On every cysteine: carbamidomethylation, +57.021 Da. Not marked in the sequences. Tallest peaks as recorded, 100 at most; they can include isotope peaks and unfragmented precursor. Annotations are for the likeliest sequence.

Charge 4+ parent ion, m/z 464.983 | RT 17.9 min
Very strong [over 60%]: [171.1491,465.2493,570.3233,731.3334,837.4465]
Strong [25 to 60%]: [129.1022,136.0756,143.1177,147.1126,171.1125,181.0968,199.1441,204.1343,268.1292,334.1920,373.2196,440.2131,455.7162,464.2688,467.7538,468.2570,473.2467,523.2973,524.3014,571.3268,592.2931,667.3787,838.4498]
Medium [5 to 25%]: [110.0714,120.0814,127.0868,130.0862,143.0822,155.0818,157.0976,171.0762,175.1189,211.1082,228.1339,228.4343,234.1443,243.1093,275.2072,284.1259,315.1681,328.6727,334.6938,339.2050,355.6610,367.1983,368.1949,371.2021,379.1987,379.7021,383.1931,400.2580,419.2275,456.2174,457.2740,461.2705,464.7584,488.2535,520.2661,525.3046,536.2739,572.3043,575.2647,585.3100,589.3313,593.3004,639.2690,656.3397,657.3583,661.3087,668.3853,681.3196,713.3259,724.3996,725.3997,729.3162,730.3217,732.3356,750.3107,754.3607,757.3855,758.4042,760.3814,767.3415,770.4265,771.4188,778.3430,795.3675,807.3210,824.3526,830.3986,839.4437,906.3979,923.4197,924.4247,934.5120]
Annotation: y1 = 147.1126, y2 = 204.1343, y4 = 400.2580, y5 = 457.2740, y6 = 570.3233, y7 = 667.3787, y7++ = 334.1920, y8 = 724.3996, y9 = 837.4465, y9++ = 419.2275, y10++ = 467.7538, b2 = 157.0976, b4 = 383.1931, b5 = 440.2131, b8 = 681.3196, b9 = 795.3675, b11 = 923.4197, y1-NH3 = 130.0862, b9-NH3 = 778.3430, b11-NH3 = 906.3979, a2 = 129.1022, int(GNA) = 243.1093, int(P[+15.9949]GP) = 268.1292, int(GP[+15.9949]P[+15.9949]) = 284.1259, int(P[+15.9949]GPV) = 367.1983, y7++ isotope = 334.6938, y10++ isotope = 468.2570, y6 isotope = 571.3268, y7 isotope = 668.3853, y8 isotope = 725.3997, y9 isotope = 838.4498, b11 isotope = 924.4247
Suggested sequence: VGP[+15.9949]P[+15.9949]GPSGNAGPP[+15.9949]GPP[+15.9949]GPVGK
Certainty: about even, 60%
Other contenders: VGPP[+15.9949]GP[+15.9949]SGNAGPP[+15.9949]GPP[+15.9949]GPVGK (less likely, 10%); other (less likely, 30%)
Too few site-determining ions to place the modification firmly.
Observed mass: 1855.903 Da

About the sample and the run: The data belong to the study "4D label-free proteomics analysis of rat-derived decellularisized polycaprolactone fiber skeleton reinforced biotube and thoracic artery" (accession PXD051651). The biological material was derived from Rattus norvegicus. Sample conditions: material: decellularized polycaprolactone fiber reinforced biotube. Proteins were digested with trypsin. Precursors were fragmented using HCD; instrument: Orbitrap Fusion.